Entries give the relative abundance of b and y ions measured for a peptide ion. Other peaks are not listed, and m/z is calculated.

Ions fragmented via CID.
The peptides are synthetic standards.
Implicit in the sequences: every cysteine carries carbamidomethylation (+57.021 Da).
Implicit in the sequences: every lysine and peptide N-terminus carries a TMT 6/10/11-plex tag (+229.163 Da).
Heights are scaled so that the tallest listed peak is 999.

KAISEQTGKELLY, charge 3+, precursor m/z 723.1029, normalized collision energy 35
294.218/40 b1^2
329.736/60 b2^2
386.278/140 b3^2
429.794/60 b4^2
494.316/220 b5^2
558.345/280 b6^2
587.428/999 b1
608.869/160 b7^2
637.379/80 b8^2
655.364/60 y9^2
658.465/60 b2
698.880/40 y10^2
771.549/40 b3
816.008/80 b9^2
858.581/60 b4
880.530/120 b10^2
894.550/40 y5
937.072/80 b11^2
951.571/120 y6
987.624/60 b5
993.614/40 b12^2
1052.619/80 y7
1115.682/60 b6
1180.677/40 y8
1396.752/20 y10

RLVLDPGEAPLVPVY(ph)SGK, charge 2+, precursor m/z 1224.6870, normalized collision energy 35
376.276/10 y1
598.424/20 b3
711.508/40 b4
763.359/20 y4
826.535/999 b5
862.427/20 y5
959.480/270 y6
980.609/20 b7
1037.053/10 b17^2
1058.548/50 y7
1109.652/70 b8
1171.633/160 y8
1180.689/110 b9
1268.685/90 y9
1339.722/40 y10
1390.826/40 b11
1489.894/180 b12
1525.786/120 y12
1622.839/529 y13

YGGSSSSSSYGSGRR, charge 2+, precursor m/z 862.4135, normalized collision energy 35
393.234/80 b1
450.255/50 b2
507.276/60 b3
532.295/10 y5
594.308/60 b4
609.279/30 y12^2
637.790/20 y13^2
666.300/80 y14^2
681.341/120 b5
695.358/50 y6
768.373/90 b6
775.358/939 b14^2
782.390/120 y7
855.405/50 b7
869.422/20 y8
942.437/110 b8
956.454/40 y9
1029.469/100 b9
1043.486/10 y10
1130.518/20 y11
1192.532/70 b10
1249.553/50 b11
1274.572/20 y13
1331.594/70 y14
1336.585/80 b12
1393.607/50 b13
1549.708/999 b14

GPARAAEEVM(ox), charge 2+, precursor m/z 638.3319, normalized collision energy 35
265.122/30 y2
287.192/60 b1
341.714/30 b5^2
377.232/60 b6^2
441.753/450 b7^2
455.282/30 b3
506.275/979 b8^2
523.207/20 y4
555.809/999 b9^2
594.244/70 y5
611.383/110 b4
665.281/70 y6
682.420/10 b5
753.457/40 b6
821.382/10 y7
882.500/70 b7
989.472/70 y9
1011.542/140 b8
1110.610/150 b9

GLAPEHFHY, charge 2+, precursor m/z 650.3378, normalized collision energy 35
287.192/30 b1
302.137/40 y4^2
319.140/480 y2
400.276/90 b2
417.737/360 b6^2
450.704/10 y7^2
466.208/150 y3
471.313/250 b3
491.271/300 b7^2
559.801/939 b8^2
568.366/20 b4
603.267/150 y4
697.408/330 b5
829.363/120 y6
834.467/480 b6
900.400/40 y7
981.536/999 b7

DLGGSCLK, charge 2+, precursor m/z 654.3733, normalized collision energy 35
345.197/789 b1
376.276/999 y1
425.736/30 y6^2
458.281/310 b2
482.278/40 y7^2
489.360/240 y2
515.303/300 b3
572.324/410 b4
649.390/20 y3
659.356/80 b5
736.422/150 y4
793.444/300 y5
819.387/280 b6
850.465/849 y6
932.471/320 b7
963.549/729 y7